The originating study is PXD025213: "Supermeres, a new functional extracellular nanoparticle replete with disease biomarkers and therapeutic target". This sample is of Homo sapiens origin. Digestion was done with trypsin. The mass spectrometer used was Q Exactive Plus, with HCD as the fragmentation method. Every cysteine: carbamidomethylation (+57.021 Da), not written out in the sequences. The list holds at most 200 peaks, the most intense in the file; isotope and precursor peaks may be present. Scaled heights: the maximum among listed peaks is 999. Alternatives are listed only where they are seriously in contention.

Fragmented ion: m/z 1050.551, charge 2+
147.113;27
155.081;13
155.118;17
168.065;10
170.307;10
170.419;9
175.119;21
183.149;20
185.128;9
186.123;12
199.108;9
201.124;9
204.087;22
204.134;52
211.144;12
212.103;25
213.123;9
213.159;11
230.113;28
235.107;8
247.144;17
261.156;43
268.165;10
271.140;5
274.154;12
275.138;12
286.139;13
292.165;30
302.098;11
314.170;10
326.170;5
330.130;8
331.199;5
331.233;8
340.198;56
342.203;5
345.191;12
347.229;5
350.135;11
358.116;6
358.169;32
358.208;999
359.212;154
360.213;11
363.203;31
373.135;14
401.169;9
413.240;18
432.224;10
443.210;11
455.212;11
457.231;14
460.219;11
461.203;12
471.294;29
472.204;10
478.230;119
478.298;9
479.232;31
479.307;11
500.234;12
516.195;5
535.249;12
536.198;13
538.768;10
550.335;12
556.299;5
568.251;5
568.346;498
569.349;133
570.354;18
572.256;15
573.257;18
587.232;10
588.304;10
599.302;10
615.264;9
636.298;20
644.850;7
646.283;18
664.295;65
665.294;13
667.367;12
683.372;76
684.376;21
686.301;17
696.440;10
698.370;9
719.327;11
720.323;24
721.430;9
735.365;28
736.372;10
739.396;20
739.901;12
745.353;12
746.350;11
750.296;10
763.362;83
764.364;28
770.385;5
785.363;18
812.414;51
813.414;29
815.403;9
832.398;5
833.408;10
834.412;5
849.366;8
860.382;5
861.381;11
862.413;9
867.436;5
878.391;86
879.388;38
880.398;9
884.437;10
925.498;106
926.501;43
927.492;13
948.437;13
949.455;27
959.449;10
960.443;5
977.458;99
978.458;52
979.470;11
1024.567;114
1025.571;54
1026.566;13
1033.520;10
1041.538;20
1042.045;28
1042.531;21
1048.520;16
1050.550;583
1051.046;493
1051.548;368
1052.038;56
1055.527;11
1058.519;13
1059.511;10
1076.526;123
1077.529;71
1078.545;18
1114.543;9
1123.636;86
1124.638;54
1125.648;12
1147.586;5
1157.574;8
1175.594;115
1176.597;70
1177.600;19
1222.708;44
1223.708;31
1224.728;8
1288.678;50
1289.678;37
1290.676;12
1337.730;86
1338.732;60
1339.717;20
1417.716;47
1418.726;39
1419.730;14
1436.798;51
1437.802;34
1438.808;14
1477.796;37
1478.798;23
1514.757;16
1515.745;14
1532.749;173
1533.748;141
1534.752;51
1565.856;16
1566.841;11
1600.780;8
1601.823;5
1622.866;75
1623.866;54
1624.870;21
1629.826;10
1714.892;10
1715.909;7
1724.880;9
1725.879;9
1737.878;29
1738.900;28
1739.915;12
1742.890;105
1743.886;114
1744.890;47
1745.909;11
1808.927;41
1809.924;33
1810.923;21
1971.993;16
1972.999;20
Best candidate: KYADGEVDVVVLEDPLPGGK
P(correct): 99%
Calculated mass: 2099.0787 Da
Protein match: Diamine oxidase [copper-containing] (AOC1, P19801)
Taxon: Homo sapiens
Order not shown by the fragments: none
Labelled peaks: 147.113 = y1+; 155.081 = internal-PG; 183.149 = internal-PL-CO; 186.123 = y2-H2O+; 204.134 = y2+; 211.144 = internal-PL; 212.103 = internal-PGG; 213.159 = internal-VL; 235.107 = internal-YA; 261.156 = y3+; 268.165 = internal-LPG; 274.154 = b2-H2O+; 275.138 = b2-NH3+; 286.139 = internal-GEV; 292.165 = b2+; 302.098 = internal-DGE; 314.170 = internal-VDV; 326.170 = internal-DPL; 340.198 = y4-H2O+; 342.203 = internal-VLE; 345.191 = b3-H2O+; 350.135 = internal-YAD; 358.208 = y4+; 359.212 = y4+ 13C; 360.213 = y4+ 13C2; 363.203 = b3+; 373.135 = internal-ADGE; 401.169 = internal-DGEV; 413.240 = internal-VDVV; 455.212 = internal-LEDP; 457.231 = internal-VLED; 460.219 = b4-H2O+; 461.203 = b4-NH3+; 471.294 = y5+; 478.230 = b4+; 479.232 = b4+ 13C; 535.249 = b5+; 538.768 = b10++; 568.346 = y6+; 569.349 = y6+ 13C; 570.354 = y6+ 13C2; 588.304 = b11++; 636.298 = a6+; 646.283 = b6-H2O+; 664.295 = b6+; 665.294 = b6+ 13C; 683.372 = y7+; 684.376 = y7+ 13C; 735.365 = a7+; 736.372 = a7+ 13C; 745.353 = b7-H2O+; 746.350 = b7-H2O+ 13C; 763.362 = b7+; 764.364 = b7+ 13C; 812.414 = y8+; 813.414 = y8+ 13C; 815.403 = b15++; 860.382 = b8-H2O+; 878.391 = b8+; 879.388 = b8+ 13C; 880.398 = b8+ 13C2; 925.498 = y9+; 926.501 = y9+ 13C; 959.449 = b9-H2O+; 960.443 = b9-H2O+ 13C; 977.458 = b9+; 978.458 = b9+ 13C; 979.470 = b9+ 13C2; 1024.567 = y10+; 1025.571 = y10+ 13C; 1026.566 = y10+ 13C2; 1041.538 = parent-H2O++; 1042.045 = parent-H2O++ 13C; 1050.550 = parent++; 1051.046 = parent++ 13C; 1051.548 = parent++ 13C2; 1058.519 = b10-H2O+; 1076.526 = b10+; 1077.529 = b10+ 13C; 1123.636 = y11+; 1124.638 = y11+ 13C; 1125.648 = y11+ 13C2; 1157.574 = b11-H2O+; 1175.594 = b11+; 1176.597 = b11+ 13C; 1177.600 = b11+ 13C2; 1222.708 = y12+; 1223.708 = y12+ 13C; 1288.678 = b12+; 1289.678 = b12+ 13C; 1290.676 = b12+ 13C2; 1337.730 = y13+; 1338.732 = y13+ 13C; 1417.716 = b13+; 1418.726 = b13+ 13C; 1419.730 = b13+ 13C2; 1436.798 = y14+; 1437.802 = y14+ 13C; 1438.808 = y14+ 13C2; 1532.749 = b14+; 1533.748 = b14+ 13C; 1534.752 = b14+ 13C2; 1565.856 = y15+; 1622.866 = y16+; 1623.866 = y16+ 13C; 1624.870 = y16+ 13C2; 1714.892 = a16+; 1715.909 = a16+ 13C; 1724.880 = b16-H2O+; 1725.879 = b16-H2O+ 13C; 1737.878 = y17+; 1742.890 = b16+; 1743.886 = b16+ 13C; 1744.890 = b16+ 13C2; 1808.927 = y18+; 1809.924 = y18+ 13C; 1810.923 = y18+ 13C2; 1971.993 = y19+; 1972.999 = y19+ 13C